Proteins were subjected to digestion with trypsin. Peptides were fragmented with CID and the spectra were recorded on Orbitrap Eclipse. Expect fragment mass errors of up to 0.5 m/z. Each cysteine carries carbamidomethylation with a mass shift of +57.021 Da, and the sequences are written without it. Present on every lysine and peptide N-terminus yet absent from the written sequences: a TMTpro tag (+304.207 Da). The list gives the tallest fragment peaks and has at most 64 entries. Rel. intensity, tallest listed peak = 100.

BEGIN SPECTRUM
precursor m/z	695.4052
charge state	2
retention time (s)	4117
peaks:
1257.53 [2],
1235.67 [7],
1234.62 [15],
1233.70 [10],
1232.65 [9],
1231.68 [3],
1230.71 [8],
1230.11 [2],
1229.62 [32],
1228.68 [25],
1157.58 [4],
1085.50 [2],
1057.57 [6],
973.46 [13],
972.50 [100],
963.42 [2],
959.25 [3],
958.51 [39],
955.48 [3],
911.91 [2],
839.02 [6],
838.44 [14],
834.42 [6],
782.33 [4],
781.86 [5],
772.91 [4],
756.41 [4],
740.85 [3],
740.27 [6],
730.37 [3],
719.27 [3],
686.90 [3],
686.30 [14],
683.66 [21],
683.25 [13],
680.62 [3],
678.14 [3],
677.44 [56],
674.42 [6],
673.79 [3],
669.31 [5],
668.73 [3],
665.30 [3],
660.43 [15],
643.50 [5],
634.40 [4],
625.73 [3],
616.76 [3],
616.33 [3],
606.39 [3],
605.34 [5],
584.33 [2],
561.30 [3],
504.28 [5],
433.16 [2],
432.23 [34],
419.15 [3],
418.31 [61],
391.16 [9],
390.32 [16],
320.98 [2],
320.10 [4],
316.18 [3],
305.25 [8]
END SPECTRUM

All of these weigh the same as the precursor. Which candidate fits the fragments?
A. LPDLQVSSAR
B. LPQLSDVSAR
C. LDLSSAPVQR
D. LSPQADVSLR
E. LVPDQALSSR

Selected: B, LPQLSDVSAR. Matches (b and y ions) = 3 for A, 8 for B, 2 for C, 4 for D and 2 for E.

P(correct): 98%
Fragment assignments:
316.18: y3-NH3
390.32: a1
418.31: b1
419.15: b1 M+1
432.23: y4
433.16: y4 M+1
616.33: y6-H2O
634.40: y6
643.50: b3
686.30: parent-H2O++
730.37: y7-NH3
756.41: b4
955.48: y9-NH3
958.51: b6
972.50: y9
973.46: y9 M+1
1057.57: b7